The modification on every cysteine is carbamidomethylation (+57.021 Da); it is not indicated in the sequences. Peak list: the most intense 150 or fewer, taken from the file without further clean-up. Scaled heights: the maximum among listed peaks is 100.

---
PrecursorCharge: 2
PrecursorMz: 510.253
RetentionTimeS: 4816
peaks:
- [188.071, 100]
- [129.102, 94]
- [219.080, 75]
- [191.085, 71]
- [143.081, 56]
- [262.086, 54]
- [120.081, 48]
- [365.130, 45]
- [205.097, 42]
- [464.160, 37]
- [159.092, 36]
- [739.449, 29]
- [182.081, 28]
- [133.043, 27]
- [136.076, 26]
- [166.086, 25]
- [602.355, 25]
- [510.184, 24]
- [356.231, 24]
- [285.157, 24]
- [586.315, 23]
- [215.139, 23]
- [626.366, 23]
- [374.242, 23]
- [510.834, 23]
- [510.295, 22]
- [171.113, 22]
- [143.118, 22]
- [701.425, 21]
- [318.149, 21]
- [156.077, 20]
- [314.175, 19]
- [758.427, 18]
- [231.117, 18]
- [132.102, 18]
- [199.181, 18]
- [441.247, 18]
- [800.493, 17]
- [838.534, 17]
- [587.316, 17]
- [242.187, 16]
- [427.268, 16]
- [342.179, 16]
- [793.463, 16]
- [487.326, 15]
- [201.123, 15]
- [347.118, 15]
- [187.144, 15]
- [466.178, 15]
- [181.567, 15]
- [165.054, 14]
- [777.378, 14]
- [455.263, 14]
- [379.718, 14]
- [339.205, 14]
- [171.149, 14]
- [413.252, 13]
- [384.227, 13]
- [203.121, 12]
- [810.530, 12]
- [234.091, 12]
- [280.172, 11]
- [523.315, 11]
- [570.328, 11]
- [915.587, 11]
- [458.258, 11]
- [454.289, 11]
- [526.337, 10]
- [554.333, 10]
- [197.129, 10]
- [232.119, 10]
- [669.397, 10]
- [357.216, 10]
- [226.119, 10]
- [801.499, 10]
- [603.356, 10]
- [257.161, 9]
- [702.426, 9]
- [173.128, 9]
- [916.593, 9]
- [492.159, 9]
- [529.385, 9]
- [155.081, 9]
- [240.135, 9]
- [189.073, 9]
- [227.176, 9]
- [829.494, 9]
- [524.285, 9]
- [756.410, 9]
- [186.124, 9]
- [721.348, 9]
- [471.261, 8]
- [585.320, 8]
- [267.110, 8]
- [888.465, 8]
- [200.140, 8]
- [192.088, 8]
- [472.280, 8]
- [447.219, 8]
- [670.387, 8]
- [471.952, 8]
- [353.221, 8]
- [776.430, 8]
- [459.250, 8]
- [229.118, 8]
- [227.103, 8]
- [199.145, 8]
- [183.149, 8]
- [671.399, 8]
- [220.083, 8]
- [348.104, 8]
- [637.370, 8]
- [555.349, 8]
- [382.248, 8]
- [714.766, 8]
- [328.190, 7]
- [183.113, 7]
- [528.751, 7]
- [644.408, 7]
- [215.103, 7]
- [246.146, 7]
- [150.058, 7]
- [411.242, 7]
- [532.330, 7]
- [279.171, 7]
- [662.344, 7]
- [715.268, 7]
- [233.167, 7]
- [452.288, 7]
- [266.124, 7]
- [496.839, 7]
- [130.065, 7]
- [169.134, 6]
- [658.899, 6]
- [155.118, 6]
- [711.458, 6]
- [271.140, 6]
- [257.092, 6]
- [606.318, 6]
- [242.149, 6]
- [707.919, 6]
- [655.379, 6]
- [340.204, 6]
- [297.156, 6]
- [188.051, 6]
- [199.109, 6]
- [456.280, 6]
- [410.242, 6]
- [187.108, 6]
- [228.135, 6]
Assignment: VAGGVGITCW (90%)
Mods: only the fixed ones
Chemical formula: C45H70N12O13S
Monoisotopic mass: 1018.4906 Da
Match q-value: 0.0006
Source protein: Guided entry of tail-anchored proteins factor 1 (GET1, O00258)
Taxon: Homo sapiens
Measured neutral mass: 1018.491 Da
Residues the ladder does not order: V1-A2
Fragment annotation:
133.043,immonium C(cam)
143.118,a2
159.092,immonium W
171.113,b2
200.140,a3
205.097,y1
228.135,b3
257.161,a4
285.157,b4
347.118,y2-H2O
356.231,a5
365.130,y2
384.227,b5
413.252,a6
441.247,b6
466.178,y3
526.337,a7
554.333,b7
637.370,b8-H2O
655.379,b8

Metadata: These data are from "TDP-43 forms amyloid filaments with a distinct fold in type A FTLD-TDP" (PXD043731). Source organism: Homo sapiens. The peptides come from proteins digested with chymotrypsin. Run on Orbitrap Eclipse, fragmented with HCD.